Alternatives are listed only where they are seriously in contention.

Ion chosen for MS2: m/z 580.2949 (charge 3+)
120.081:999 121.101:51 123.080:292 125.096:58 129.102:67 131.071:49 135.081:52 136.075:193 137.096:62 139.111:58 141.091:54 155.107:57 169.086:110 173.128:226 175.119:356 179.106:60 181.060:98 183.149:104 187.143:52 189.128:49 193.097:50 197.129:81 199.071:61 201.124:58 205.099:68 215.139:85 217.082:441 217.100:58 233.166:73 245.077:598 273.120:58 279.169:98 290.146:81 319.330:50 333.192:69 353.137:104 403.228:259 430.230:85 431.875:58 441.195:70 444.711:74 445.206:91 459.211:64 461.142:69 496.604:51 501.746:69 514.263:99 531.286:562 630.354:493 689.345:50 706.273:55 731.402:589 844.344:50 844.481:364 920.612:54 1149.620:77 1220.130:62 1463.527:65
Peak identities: y1 +R at 175.119, y2 +D at 290.146, y3 +L at 403.228, y4 +Q at 531.286, y5 +V at 630.354, y6 +T at 731.402, y7 +L at 844.481, y10 +SAF at 1149.620, b2 +DE at 245.077, b4 +LT at 459.211, y2-NH3 at 273.120, y4-NH3 at 514.263, b4-H2O at 441.195, a2 at 217.082, TV-CO internal at 173.128, LT-CO internal at 187.143, LT-H2O internal at 197.129, TV internal at 201.124, LT internal at 215.139, imm F at 120.081
Interpretation: DELTMSAFLTVQLDR
Match confidence: 99%
PTMs: none
Elemental formula: C75H123N19O26S
Calculated mass: 1737.8607 Da
Protein match: Scinderin (Scin, Q60604)
Protein's organism: Mus musculus
Precursor neutral mass: 1737.863 Da

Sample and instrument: The analysed material came from Mus musculus. Recorded for this sample: strain: Pkd1 flox/flox; Pax8rtTA; TetOCre; material: primary kidney cell culture; extract: anti-Anks3 immunoprecipitate, 75 kDa gel band. The enzyme used for digestion was trypsin. Recorded on Q Exactive Plus.